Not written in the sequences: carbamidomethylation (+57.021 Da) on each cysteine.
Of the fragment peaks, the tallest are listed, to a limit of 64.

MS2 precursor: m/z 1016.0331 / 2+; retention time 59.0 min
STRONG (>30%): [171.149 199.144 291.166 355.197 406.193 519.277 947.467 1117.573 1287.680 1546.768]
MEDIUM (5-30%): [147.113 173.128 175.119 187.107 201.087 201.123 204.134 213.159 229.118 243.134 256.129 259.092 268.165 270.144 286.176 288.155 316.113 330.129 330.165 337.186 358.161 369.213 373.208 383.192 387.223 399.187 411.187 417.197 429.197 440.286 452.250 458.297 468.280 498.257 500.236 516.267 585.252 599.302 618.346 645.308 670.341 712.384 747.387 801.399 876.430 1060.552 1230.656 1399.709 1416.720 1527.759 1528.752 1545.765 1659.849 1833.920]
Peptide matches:
#1 VVSSIEEGIGLAEEVIDSGK (confidence 99%)
Mods: none; Calculated mass: 2030.0419 Da; Precursor error: +4.8 ppm; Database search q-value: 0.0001
Peaks accounted for: 1117.57 is y11 | 406.19 is y4 | 199.14 is b2 | 1287.68 is y13 | 519.28 is y5 | 355.20 is b4-H2O | 171.15 is a2 | 947.47 is y9 | 291.17 is y3 | 1546.77 is y15 M+1 | 1545.77 is y15 | 618.35 is y6 | 270.14 is internal-SSI-H2O | 1416.72 is y14 | 876.43 is y8 | 468.28 is b5-H2O | 1060.55 is y10 | 747.39 is y7 | 417.20 is internal-SSIE | 373.21 is b4 | 243.13 is internal-IE | 1230.66 is y12 | 286.18 is b3 | 204.13 is y2 | 316.11 is internal-EEG | 259.09 is internal-EE | 229.12 is internal-EV | 429.20 is internal-IEEG | 387.22 is internal-VSSI | 201.12 is internal-SI | 330.13 is internal-AEE | 1528.75 is y15-H2O M+1 | 358.16 is internal-EEV | 1527.76 is y15-H2O | 268.17 is b3-H2O | 147.11 is y1 | 288.16 is internal-SSI | 173.13 is internal-SI-CO | 801.40 is b8 | 330.17 is internal-SIE | 213.16 is internal-VI | 201.09 is internal-AE | 187.11 is y2-NH3

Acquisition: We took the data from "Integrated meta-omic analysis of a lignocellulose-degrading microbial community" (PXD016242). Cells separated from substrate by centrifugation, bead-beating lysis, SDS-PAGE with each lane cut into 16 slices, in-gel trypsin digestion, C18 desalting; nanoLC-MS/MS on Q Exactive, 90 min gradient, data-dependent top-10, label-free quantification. Digestion: trypsin. MS/MS on Q Exactive, fragmentation by HCD.